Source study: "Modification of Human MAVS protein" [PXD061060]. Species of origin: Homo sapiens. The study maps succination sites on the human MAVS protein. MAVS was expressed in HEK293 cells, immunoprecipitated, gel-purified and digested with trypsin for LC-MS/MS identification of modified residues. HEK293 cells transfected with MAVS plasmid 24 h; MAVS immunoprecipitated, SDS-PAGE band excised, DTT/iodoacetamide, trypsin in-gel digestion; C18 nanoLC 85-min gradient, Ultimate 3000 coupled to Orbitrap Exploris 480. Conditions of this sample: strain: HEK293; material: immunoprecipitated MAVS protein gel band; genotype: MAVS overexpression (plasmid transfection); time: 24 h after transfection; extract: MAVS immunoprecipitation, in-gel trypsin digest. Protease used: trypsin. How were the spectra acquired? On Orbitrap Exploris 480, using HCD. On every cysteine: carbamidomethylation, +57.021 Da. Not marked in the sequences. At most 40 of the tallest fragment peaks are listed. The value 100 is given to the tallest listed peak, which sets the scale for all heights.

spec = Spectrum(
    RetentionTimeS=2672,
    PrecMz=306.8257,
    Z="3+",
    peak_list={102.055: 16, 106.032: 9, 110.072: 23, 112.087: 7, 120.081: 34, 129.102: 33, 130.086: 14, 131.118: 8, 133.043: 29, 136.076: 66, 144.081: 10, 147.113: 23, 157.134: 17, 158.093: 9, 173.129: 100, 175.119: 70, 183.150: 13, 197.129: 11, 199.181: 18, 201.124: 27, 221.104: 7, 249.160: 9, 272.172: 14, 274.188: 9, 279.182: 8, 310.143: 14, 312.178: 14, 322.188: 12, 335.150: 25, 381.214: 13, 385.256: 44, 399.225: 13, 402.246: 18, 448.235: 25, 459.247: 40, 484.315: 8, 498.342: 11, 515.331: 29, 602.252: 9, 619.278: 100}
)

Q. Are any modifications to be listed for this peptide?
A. None.

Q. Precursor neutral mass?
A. Mass (neutral) 917.455 Da, computed as (m/z − 1.00728) × 3.

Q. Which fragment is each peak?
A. 175.12 y1+, 312.18 y2+, 459.25 y3+, 619.28 y4+, 310.14 y4++, 158.09 y1-NH3+, 602.25 y4-NH3+, 110.07 immonium H, 112.09 immonium R-NH3, 120.08 immonium F, 133.04 immonium C(cam)

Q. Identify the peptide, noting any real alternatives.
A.
#1 VSLCFHR, almost certain

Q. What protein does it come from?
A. Receptor-interacting serine/threonine-protein kinase 1 (RIPK1, Q13546), residues 31 to 37.

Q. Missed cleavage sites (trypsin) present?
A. Zero missed sites.